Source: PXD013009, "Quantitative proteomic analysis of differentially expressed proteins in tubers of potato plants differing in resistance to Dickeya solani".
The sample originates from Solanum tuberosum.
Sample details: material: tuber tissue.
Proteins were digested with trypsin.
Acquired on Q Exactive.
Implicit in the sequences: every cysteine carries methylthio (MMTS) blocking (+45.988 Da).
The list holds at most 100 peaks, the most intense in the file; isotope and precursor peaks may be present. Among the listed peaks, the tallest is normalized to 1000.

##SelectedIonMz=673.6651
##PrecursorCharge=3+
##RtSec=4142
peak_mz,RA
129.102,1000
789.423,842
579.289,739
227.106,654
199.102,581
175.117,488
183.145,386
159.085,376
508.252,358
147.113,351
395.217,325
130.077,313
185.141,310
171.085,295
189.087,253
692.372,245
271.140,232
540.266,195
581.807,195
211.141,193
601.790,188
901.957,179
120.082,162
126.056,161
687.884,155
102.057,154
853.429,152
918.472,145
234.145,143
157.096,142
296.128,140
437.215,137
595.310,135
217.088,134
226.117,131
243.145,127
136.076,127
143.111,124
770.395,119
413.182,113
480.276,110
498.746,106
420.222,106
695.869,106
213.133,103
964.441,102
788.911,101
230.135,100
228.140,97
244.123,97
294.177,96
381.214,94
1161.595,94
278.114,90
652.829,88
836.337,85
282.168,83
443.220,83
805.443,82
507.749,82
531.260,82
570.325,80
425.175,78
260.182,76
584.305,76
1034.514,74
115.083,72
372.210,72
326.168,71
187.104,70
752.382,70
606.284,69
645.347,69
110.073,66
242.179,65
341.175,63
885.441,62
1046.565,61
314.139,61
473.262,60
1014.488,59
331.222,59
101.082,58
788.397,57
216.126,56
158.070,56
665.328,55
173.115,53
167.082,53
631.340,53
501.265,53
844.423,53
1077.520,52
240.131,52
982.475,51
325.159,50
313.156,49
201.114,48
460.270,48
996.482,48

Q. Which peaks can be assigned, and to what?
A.
y1 +R 175.117
y3 +FD 437.215
y4 +A 508.252
y5 +A 579.289
y6 +L 692.372
y7 +P 789.423
y7²⁺ 395.217
y8 +E 918.472
y9 +K 1046.565
y10 +D 1161.595
y11²⁺ +K 645.347
y12²⁺ +T 695.869
y13²⁺ +W 788.911
y14²⁺ +E 853.429
y15²⁺ +P 901.957
y14-H2O²⁺ 844.423
b3-H2O 296.128
a1 102.057
a2 189.087
internal PEW 413.182
internal KDKE 501.265
internal WTKD 531.260
imm. F 120.082

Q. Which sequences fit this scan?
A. ESPEWTKDKEPLAAFDR
P(correct): 99%

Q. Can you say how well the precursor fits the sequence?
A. The expected m/z is 673.6654, making the error -0.5 ppm.

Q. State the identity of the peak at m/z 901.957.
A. m/z 901.957 is y15²⁺: the last 15 residues (PEWTKDKEPLAAFDR), charge 2+.

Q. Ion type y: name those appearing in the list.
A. y1, y3, y4, y5, y6, y7, y8, y9, y10, y11, y12, y13, y14 and y15.

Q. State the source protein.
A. Probable linoleate 9S-lipoxygenase 3 (LOX1.3, Q43189), residues 791 to 807; it is shared, with other genes numbering 7.